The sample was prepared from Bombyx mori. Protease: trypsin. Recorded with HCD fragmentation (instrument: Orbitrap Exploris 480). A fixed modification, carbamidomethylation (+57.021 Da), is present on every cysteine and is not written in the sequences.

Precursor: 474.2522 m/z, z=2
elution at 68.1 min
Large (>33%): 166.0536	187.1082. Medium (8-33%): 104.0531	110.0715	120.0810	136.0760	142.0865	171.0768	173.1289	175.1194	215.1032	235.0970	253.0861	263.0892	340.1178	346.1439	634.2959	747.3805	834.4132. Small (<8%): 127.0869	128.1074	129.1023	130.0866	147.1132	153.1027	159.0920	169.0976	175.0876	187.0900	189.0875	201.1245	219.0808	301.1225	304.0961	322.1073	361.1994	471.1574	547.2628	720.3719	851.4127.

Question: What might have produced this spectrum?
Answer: LSLSGEWR (almost certain)

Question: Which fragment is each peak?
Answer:
y5	634.2959
y7	834.4132
y1	175.1194
y6	747.3805
a2	173.1289
y2	361.1994
b2	201.1245
y4	547.2628
Imm-W	159.0920

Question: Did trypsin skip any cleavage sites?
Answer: No missed cleavages.

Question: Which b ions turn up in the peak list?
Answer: b2.